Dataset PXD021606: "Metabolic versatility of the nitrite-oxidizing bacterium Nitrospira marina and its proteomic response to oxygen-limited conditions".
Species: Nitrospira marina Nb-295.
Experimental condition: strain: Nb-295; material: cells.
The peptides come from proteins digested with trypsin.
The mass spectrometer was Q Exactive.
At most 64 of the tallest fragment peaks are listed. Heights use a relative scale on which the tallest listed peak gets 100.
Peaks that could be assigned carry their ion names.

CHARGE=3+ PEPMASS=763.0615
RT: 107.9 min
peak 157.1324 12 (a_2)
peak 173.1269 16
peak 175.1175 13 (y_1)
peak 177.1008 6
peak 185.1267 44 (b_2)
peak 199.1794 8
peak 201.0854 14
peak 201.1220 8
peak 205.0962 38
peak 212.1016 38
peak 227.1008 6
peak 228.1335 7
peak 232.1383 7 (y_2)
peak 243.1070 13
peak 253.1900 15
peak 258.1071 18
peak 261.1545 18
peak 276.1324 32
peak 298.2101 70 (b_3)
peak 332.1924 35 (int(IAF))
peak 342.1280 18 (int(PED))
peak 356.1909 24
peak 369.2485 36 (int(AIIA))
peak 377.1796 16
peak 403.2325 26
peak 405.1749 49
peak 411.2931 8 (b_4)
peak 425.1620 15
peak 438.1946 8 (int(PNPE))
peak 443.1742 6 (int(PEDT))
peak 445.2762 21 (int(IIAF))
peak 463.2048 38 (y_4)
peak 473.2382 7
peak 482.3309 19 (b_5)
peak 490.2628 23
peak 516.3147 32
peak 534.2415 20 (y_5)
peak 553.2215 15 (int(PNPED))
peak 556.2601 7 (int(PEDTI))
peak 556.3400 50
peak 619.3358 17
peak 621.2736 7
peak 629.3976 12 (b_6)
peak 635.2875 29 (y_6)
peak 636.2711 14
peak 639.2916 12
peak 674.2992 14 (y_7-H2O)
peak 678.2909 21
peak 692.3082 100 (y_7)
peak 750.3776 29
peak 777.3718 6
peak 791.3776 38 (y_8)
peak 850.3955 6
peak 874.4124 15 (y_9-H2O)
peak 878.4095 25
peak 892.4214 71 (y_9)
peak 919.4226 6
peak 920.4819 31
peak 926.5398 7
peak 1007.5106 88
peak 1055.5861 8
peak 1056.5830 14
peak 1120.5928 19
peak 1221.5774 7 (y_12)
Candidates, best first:
1) LAIIAFPNPEDTITVGTAGC[Propionamide]GR (prob. 75%)